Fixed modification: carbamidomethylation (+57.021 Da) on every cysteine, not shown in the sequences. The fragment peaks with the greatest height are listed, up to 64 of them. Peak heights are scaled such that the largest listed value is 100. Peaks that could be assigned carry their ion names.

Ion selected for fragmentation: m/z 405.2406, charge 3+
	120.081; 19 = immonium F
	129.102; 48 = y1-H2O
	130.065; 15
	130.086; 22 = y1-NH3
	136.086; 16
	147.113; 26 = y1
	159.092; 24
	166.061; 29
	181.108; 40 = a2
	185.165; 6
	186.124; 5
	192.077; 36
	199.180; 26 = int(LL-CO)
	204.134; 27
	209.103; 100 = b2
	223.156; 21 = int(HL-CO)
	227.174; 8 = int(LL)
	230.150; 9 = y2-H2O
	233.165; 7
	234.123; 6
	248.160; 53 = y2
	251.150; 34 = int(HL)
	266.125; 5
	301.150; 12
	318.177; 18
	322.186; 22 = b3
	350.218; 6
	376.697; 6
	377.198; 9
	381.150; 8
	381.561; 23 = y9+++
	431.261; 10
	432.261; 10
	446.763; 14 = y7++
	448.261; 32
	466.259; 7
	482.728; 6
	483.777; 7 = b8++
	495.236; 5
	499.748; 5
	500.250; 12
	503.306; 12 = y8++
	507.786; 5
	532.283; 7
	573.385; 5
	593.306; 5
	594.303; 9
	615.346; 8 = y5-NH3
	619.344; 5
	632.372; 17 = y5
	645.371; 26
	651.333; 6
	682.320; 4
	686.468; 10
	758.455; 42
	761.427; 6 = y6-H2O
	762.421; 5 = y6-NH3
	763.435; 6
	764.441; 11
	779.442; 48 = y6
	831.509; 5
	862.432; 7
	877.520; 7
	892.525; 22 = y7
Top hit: AHLLFLRDTK
Confidence: 99%
Close rivals: nothing close
Elemental formula: C56H92N16O14
Calculated monoisotopic mass: 1212.6979 Da
Mass error: +1.7 ppm
Bonds covered: 7 of 9
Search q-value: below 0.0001
Source protein: Alpha-1-acid glycoprotein 2 (ORM2, P19652)
Neutral mass: 1212.700 Da

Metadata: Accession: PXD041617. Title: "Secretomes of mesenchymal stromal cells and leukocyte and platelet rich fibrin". Species of origin: Homo sapiens. The sample: material: L-PRF conditioned medium; extract: conditioned medium, 3 kDa ultrafiltration. Cleavage enzyme: trypsin. Data were collected with HCD fragmentation on LTQ Orbitrap Elite.